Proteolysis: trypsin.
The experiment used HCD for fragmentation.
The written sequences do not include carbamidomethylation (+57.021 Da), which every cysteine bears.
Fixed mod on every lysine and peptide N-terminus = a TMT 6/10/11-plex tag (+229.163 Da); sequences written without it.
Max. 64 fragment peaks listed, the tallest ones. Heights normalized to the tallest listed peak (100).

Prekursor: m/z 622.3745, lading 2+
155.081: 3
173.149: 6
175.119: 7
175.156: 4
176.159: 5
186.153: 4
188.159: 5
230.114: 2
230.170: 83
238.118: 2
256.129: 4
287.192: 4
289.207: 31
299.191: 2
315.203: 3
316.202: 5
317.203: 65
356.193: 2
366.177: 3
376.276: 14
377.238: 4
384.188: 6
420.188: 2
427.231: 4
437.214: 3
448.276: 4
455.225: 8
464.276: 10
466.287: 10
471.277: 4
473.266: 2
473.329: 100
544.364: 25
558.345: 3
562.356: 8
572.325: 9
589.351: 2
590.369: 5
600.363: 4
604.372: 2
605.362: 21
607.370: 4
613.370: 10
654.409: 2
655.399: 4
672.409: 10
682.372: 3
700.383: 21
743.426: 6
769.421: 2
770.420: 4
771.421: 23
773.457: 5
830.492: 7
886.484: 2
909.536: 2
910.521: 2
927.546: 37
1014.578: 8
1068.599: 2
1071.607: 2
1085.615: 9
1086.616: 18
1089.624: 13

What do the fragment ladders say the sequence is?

Precursor at m/z 622.3745 and 2+, hence neutral mass 1242.734 Da.

y series, C-terminal residue first, counted from water plus a proton (19.018):
y1 376.276: +357.258 = K(+229.16)
y2 473.329: +97.053 = P
y3 544.364: +71.035 = A
y ion 830.492: +286.128 = a gap, left open
y ion 927.546: +97.054 = P
Gap from the last y ion to MH+: 316.20 = S with the terminal +229.16

From a start of one proton (1.007), the b ions read from the N-terminal end:
b1 317.203: +316.196 = S with the terminal +229.16
b3 471.277: +154.074 = a gap that could be G + P
b4 572.325: +101.048 = T
b5 700.383: +128.058 = Q
b6 771.421: +71.038 = A
Subtract the last b ion from the whole peptide (MH+, less water): 454.31 = a gap that could be K(+229.16) + P

Between the cleavages of b 471.277 and y 830.492, by the precursor mass: 57.02 = G

The match is the peptide SPGTQAPK. Its calculated mass is 1242.734 Da.

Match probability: 99%
Labelled peaks: 473.329 [y2] | 230.170 [whole tag] | 317.203 [b1] | 927.546 [y7] | 289.207 [a1] | 544.364 [y3] | 771.421 [b6] | 700.383 [b5] | 376.276 [y1] | 464.276 [y7^2] | 613.370 [precursor-H2O^2] | 572.325 [b4] | 455.225 [internal PGTQA] | 830.492 [y6] | 743.426 [a6] | 384.188 [internal PGTQ] | 655.399 [y4-NH3] | 471.277 [b3] | 256.129 [internal PGT] | 155.081 [internal PG] | 682.372 [b5-H2O] | 230.114 [internal TQ] | 909.536 [y7-H2O] | 238.118 [internal PGT-H2O] | 910.521 [y7-NH3]